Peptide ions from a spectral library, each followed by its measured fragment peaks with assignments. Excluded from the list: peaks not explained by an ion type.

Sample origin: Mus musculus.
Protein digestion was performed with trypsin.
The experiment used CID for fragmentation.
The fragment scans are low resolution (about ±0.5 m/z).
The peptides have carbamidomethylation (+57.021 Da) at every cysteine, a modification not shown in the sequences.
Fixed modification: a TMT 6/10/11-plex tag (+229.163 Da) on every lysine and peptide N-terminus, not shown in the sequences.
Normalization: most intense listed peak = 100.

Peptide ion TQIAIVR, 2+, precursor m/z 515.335
158.1[6] "y1-NH3"
175.1[35] "y1"
257.2[17] "y2-NH3"
303.3[4] "a1"
331.3[14] "b1"
387.2[4] "y3"
458.2[14] "y4"
459.2[20] "b2"
506.5[96] "prec-H2O++"
544.2[6] "a3"
571.3[13] "y5"
572.3[21] "b3"
643.3[63] "b4"
644.2[7] "b4 iso1"
699.3[27] "y6"
756.4[100] "b5"
757.4[7] "b5 iso1"
837.4[5] "b6-H2O"
855.4[82] "b6"
856.5[5] "b6 iso1"
P(correct): 0.99